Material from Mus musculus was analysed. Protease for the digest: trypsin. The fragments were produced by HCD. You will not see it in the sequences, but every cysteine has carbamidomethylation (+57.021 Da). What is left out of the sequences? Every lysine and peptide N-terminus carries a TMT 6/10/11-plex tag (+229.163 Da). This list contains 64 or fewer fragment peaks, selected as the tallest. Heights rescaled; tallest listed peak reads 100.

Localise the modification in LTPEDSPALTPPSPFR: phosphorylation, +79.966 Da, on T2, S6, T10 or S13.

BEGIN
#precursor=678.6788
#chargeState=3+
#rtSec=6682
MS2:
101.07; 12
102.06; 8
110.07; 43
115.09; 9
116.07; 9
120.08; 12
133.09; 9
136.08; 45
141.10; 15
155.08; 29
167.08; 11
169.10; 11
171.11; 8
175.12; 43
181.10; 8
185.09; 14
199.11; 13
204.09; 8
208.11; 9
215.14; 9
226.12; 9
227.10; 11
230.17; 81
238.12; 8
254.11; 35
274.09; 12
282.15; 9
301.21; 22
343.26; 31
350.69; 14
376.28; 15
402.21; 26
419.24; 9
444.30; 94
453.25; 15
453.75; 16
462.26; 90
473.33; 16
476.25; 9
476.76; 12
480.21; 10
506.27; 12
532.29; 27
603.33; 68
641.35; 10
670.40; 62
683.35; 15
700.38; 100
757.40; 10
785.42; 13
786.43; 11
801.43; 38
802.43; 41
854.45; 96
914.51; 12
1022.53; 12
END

The assignment to S6 agrees with b2 at 444.30 and b4 at 670.40, while the assignment to T2 does not. y7 at 801.43 and y8 at 914.51 can be explained by S6 but not by T10. The evidence from y5 at 603.33, y6 at 700.38 and y7 at 801.43 fits S6 and not S13. It is on S6, making the peptide LTPEDS[+79.9663]PALTPPSPFR.

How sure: 0.99
Ion assignments: imm E at 102.06; imm F at 120.08; internal PA-CO at 141.10; internal PS-H2O at 167.08; internal PA at 169.10; internal TP-CO at 171.11; y1 at 175.12; internal TP-H2O at 181.10; internal PS at 185.09; internal TP at 199.11; internal LT at 215.14; internal PE at 227.10; intact tag at 230.17; internal PPS at 282.15; b1 at 343.26; y6²⁺ at 350.69; y3-NH3 at 402.21; y3 at 419.24; b2 at 444.30; y4 at 506.27; y5 at 603.33; b4 at 670.40; y6-NH3 at 683.35; y6 at 700.38; y7 at 801.43; b6-H3PO4 at 854.45; y8 at 914.51; b8-H3PO4 at 1022.53